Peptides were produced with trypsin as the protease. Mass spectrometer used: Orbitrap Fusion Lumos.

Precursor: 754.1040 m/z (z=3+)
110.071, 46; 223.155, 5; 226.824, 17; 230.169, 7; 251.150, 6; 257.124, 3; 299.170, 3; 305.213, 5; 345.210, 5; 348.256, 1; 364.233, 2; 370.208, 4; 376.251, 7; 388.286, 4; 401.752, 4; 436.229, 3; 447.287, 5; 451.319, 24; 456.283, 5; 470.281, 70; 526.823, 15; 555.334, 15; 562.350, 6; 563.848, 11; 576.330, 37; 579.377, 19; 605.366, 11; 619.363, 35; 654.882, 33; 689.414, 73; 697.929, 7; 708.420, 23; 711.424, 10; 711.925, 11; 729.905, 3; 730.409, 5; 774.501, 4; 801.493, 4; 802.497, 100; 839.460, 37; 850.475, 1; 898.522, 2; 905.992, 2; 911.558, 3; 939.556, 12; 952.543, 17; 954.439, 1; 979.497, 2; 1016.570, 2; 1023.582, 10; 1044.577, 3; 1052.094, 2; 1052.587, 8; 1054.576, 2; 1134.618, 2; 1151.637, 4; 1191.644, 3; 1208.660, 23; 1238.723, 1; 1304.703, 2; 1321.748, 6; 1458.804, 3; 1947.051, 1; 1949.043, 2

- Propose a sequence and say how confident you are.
  1. (+304.21)-AAEIIHIGQAIMEQK(+304.21), probability 99%

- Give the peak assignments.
  110.071 [Imm-H] | 223.155 [internal IH-CO] | 251.150 [internal IH] | 257.124 [internal GQA] | 299.170 [internal IGQ] | 305.213 [whole tag] | 348.256 [a1] | 364.233 [internal IIH] | 370.208 [internal IGQA] | 376.251 [b1] | 436.229 [internal HIGQ] | 447.287 [b2] | 451.319 [y1] | 470.281 [b6++] | 526.823 [b7++] | 555.334 [b8++] | 562.350 [y2-NH3] | 576.330 [b3] | 579.377 [y2] | 619.363 [b9++] | 654.882 [b10++] | 689.414 [b4] | 708.420 [y3] | 711.424 [b11++] | 711.925 [b11++ isotope] | 729.905 [y10++] | 730.409 [y10++ isotope] | 774.501 [a5] | 802.497 [b5] | 839.460 [y4] | 911.558 [a6] | 939.556 [b6] | 952.543 [y5] | 1023.582 [y6] | 1134.618 [y7-NH3] | 1151.637 [y7] | 1191.644 [y8-NH3] | 1208.660 [y8] | 1321.748 [y9] | 1458.804 [y10]

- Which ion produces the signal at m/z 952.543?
  m/z 952.543 is assigned as y5, that is, the last 5 residues (IMEQK), charge 1+.

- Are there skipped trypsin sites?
  It has none.

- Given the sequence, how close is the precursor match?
  The error is -0.2 ppm relative to the theoretical m/z of 754.1041.

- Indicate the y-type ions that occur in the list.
  y1, y2, y3, y4, y5, y6, y7, y8, y9 and y10.